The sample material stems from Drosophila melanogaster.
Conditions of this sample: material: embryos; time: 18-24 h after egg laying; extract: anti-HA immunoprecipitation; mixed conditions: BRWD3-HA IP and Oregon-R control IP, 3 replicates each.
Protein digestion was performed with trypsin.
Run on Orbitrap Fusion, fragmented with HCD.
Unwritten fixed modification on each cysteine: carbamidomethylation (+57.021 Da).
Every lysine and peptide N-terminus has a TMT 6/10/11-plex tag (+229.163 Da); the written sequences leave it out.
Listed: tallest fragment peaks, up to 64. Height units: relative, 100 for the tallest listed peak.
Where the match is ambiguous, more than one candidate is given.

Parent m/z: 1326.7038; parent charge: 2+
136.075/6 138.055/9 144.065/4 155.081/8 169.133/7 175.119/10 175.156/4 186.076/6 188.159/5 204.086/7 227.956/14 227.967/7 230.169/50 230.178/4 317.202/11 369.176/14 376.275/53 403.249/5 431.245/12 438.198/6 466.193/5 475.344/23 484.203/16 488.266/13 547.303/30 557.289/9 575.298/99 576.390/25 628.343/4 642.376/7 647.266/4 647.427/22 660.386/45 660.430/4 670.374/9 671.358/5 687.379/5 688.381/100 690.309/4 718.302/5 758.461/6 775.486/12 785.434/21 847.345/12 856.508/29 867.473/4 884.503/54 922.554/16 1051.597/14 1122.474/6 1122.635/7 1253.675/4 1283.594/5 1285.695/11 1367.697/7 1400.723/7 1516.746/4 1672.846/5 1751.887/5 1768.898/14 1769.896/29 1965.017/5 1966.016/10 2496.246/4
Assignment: SNGSLPVPGVDDYAEFQATVK 99%
Modified residues: only the fixed ones
Chemical formula: C113[13C]8H188N26[15N]2O38
Mass error: +3.1 ppm
Explained intensity: 83%
Bond coverage: 17 of 20
Specificity: one end was not made by the enzyme
Order not shown by the fragments: P8-D11
Fragment annotation:
136.075/6(Y immonium) 138.055/9(?) 144.065/4(?) 155.081/8(int PG) 169.133/7(?) 175.119/10(?) 175.156/4(?) 186.076/6(?) 188.159/5(?) 204.086/7(?) 227.956/14(?) 227.967/7(?) 230.169/50(cleaved tag) 230.178/4(?) 317.202/11(b1) 369.176/14(int PGVD) 376.275/53(y1) 403.249/5(a2) 431.245/12(b2) 438.198/6(?) 466.193/5(?) 475.344/23(y2) 484.203/16(int PGVDD) 488.266/13(b3) 547.303/30(a4) 557.289/9(b4-H2O) 575.298/99(b4) 576.390/25(y3) 628.343/4(?) 642.376/7(?) 647.266/4(int PGVDDY) 647.427/22(y4) 660.386/45(a5) 660.430/4(?) 670.374/9(b5-H2O) 671.358/5(b5-NH3) 687.379/5(?) 688.381/100(b5) 690.309/4(?) 718.302/5(?) 758.461/6(y5-NH3) 775.486/12(y5) 785.434/21(b6) 847.345/12(?) 856.508/29(a7) 867.473/4(b7-NH3) 884.503/54(b7) 922.554/16(y6) 1051.597/14(y7) 1122.474/6(?) 1122.635/7(y8) 1253.675/4(?) 1283.594/5(?) 1285.695/11(y9) 1367.697/7(b12) 1400.723/7(y10) 1516.746/4(?) 1672.846/5(?) 1751.887/5(?) 1768.898/14(y14) 1769.896/29(y14 isotope) 1965.017/5(y16) 1966.016/10(y16 isotope) 2496.246/4(?)